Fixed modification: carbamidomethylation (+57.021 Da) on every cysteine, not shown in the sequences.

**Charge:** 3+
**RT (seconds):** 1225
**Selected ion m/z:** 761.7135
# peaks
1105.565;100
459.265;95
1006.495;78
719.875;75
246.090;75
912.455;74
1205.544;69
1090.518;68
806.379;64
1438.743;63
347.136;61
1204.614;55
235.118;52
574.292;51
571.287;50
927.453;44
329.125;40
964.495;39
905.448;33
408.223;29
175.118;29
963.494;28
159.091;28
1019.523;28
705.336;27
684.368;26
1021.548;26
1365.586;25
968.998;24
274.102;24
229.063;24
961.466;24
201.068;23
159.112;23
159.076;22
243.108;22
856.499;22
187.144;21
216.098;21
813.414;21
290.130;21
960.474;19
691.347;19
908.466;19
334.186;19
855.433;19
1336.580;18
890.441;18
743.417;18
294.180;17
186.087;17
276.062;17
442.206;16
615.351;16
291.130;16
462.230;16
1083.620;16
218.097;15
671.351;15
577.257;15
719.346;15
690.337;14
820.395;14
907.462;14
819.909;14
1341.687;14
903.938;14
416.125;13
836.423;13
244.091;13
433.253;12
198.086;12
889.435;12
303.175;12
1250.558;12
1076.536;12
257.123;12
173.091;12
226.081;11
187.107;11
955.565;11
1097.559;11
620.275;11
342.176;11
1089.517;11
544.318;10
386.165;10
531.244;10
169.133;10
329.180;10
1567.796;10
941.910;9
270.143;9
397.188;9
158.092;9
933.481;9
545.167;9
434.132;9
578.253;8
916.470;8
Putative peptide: MNTINAAEPHVVTVTMN[Deamidated]GVAGR [99%]
Modified residues: deamidation on N17
Monoisotopic mass: 2282.1147 Da
Explained intensity: 50%
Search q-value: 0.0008
From protein: Bone morphogenetic protein receptor type-2 (BMPR2, A0A8C0RP89)
Residues: 791-812
Protein's organism: Canis lupus
Residues the ladder does not order: N5-A6, H10-V11, G18-V19, A20-G21
Peak identities:
m/z 158.092: y1-NH3
m/z 175.118: y1
m/z 186.087: internal-NA
m/z 198.086: internal-NT-H2O
m/z 216.098: internal-NT
m/z 218.097: a2
m/z 229.063: b2-NH3
m/z 235.118: internal-PH
m/z 246.090: b2
m/z 257.123: internal-NAA
m/z 303.175: y3
m/z 329.125: b3-H2O
m/z 329.180: internal-NTI
m/z 334.186: internal-PHV
m/z 347.136: b3
m/z 386.165: internal-NAAE
m/z 433.253: internal-PHVV
m/z 442.206: b4-H2O
m/z 459.265: y5
m/z 531.244: b10-H2O 2+
m/z 574.292: y6
m/z 671.351: y13 2+
m/z 705.336: y7
m/z 719.875: y14 2+
m/z 806.379: y8
m/z 819.909: y16 2+
m/z 905.448: y9
m/z 912.455: y18 2+
m/z 960.474: y19-NH3 2+
m/z 968.998: y19 2+
m/z 1006.495: y10
m/z 1019.523: y20 2+
m/z 1076.536: y21 2+
m/z 1105.565: y11
m/z 1341.687: y13
m/z 1438.743: y14
m/z 1567.796: y15

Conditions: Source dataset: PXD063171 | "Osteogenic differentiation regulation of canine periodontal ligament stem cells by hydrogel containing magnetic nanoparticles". Biological source: Canis lupus lupus. Sample conditions: material: periodontal ligament stem cells. Enzyme used for proteolysis: trypsin. Measurements were performed with Q Exactive as the instrument.